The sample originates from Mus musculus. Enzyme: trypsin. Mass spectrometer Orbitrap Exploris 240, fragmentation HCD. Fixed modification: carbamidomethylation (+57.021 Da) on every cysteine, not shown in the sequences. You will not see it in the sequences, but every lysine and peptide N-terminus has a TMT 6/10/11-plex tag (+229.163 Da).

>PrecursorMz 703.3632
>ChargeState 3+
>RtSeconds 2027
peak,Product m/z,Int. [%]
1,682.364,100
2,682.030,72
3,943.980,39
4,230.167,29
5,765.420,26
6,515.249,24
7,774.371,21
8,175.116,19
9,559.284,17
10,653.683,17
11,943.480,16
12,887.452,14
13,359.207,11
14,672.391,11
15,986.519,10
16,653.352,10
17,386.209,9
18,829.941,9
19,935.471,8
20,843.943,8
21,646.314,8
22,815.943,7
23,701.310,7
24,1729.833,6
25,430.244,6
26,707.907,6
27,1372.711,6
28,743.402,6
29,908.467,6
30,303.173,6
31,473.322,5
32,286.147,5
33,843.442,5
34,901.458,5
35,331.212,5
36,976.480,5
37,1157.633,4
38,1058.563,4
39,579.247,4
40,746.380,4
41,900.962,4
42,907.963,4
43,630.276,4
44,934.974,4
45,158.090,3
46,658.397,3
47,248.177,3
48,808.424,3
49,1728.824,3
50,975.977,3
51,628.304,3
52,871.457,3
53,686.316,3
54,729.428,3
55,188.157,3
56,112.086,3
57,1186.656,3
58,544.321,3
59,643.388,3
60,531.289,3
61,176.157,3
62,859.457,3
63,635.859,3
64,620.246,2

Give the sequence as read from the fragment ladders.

Neutral mass 2107.068 Da (precursor m/z 703.3632, 3+).

From a start of water plus a proton (19.018), the y ions read from the C-terminal end:
y1 175.116: +156.098 = R
y2 303.173: +128.057 = Q
y4 579.247: +276.074 = maybe E + M(+15.99); order not shown
Going from the last y ion to the whole peptide (MH+): 1528.83 = a gap of unknown composition

b ladder, starting at 1.007 for a proton, read from the N-terminus:
b1 359.207: +358.200 = E with the terminal +229.16
b2 430.244: +71.037 = A
b3 559.284: +129.040 = E
b4 646.314: +87.030 = S
b5 774.371: +128.057 = Q
b6 887.452: +113.081 = L/I
b7 986.519: +99.067 = V

Given the precursor mass, the b ion at 986.519 and the y ion at 579.247 break bonds that are 543.32 apart: a gap of unknown composition

Reading, N- to C-terminus: EAESQLV{543.32}{276.074}QR (unresolved stretches are given as masses). L = Leu or Ile.

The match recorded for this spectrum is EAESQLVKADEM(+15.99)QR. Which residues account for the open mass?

543.32 Da is K(+229.16)AD, whose residues add up to 543.322.
276.074 Da is EM(+15.99), whose residues add up to 276.078.
Calculated mass 2107.099 Da; observed 2107.068 Da.

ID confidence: high, 99%
Fragment annotation:
112.086	imm(R-17)
158.090	y1-17
175.116	y1
230.167	intact tag
286.147	y2-17
303.173	y2
331.212	a1
359.207	b1
386.209	y3-64
430.244	b2
515.249	y4-64
531.289	a3
544.321	int KAD
559.284	b3
579.247	y4
628.304	b4-18
630.276	y5-64
643.388	int VKAD
646.314	b4
672.391	b8^2+
682.030	precursor-64^3+
682.364	precursor-64^3+ M+1
701.310	y6-64
707.907	b9^2+
746.380	a5
765.420	b10^2+
774.371	b5
829.941	b11^2+
859.457	a6
887.452	b6
986.519	b7
1058.563	y7-64
1157.633	y8-64